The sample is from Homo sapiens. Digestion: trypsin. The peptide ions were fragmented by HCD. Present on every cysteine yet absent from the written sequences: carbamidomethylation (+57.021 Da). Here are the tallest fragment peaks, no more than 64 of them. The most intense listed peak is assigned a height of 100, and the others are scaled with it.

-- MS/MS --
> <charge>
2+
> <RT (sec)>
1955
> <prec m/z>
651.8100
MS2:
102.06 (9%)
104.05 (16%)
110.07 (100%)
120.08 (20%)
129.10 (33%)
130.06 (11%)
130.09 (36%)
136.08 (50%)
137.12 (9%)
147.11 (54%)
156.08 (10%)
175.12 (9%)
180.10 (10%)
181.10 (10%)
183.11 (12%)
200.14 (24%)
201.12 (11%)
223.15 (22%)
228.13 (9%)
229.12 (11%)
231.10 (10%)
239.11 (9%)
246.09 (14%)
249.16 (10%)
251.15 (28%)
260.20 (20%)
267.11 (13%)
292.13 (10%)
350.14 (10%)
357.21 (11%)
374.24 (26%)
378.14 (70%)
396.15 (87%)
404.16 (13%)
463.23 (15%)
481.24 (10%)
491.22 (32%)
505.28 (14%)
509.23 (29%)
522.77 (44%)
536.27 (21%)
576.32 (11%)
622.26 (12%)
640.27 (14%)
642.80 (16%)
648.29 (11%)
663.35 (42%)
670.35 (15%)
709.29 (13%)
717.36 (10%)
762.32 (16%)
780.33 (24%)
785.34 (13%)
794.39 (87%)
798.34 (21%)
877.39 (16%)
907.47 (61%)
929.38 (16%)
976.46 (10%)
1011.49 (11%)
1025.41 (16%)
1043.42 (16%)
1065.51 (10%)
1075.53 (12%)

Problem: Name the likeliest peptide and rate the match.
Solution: EEHLMSAMNIK
Conf.: very strong
Other candidates: none in contention

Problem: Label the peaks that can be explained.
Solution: {"102.06": "a1", "104.05": "immonium M", "110.07": "immonium H", "129.10": "y1-H2O", "130.09": "y1-NH3", "147.11": "y1", "200.14": "internal NI-CO", "223.15": "internal HL-CO", "228.13": "internal NI", "231.10": "a2", "239.11": "internal EH-CO", "246.09": "internal MN", "251.15": "internal HL", "260.20": "y2", "267.11": "internal EH", "357.21": "y3-NH3", "374.24": "y3", "378.14": "b3-H2O", "396.15": "b3", "404.16": "internal SAMN", "481.24": "a4", "491.22": "b4-H2O", "505.28": "y4", "509.23": "b4", "522.77": "y9 2+", "576.32": "y5", "622.26": "b5-H2O", "640.27": "b5", "642.80": "parent-H2O 2+", "663.35": "y6", "709.29": "b6-H2O", "780.33": "b7-H2O", "794.39": "y7", "798.34": "b7", "907.47": "y8", "929.38": "b8", "1025.41": "b9-H2O", "1043.42": "b9"}